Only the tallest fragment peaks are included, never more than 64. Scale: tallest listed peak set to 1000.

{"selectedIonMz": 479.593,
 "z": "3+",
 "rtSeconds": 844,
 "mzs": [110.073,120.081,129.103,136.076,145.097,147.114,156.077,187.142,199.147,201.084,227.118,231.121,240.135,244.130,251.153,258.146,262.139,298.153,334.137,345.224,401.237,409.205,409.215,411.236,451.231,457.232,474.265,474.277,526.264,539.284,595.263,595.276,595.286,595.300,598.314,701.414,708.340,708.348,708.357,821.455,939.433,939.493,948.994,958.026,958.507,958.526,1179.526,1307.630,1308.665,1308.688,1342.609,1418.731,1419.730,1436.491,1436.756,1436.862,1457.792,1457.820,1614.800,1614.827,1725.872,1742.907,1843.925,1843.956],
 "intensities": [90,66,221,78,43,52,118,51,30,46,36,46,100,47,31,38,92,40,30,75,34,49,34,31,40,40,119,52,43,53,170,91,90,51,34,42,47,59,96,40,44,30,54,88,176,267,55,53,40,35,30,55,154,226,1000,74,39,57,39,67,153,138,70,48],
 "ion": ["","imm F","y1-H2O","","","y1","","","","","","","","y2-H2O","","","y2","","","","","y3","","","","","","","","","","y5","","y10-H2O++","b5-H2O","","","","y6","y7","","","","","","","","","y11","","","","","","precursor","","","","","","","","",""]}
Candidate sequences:
- KTEKEILDAFDK: 0.90
Modifications: none; Protein match: Prosaposin (PSAP, P07602); Organism: Homo sapiens; Measured neutral mass: 1435.757 Da; Stretches of unproven order: T2-E5, D8-A9

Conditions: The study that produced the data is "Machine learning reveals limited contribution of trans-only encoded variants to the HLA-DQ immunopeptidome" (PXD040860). Derived from Homo sapiens. HLA-DQ affinity purification with SPVL3 antibody from cell pellets, acid elution, offline C18 RP-HPLC fractionation at pH 2 (2-min fractions), with iRT peptides added; nanoLC C18 gradient, TripleTOF 5600, positive mode IDA with CID. Experimental condition: run type: fraction series; strain: IHW09084; material: HLA-homozygous B lymphoblastoid cells; medium: RPMI with 15% fetal bovine serum and sodium pyruvate; extract: HLA-DQ-bound peptides (SPVL3 antibody affinity eluate); fraction: RP-HPLC fraction 20. The workflow contained no protease digestion step. Instrument of acquisition: TripleTOF 5600.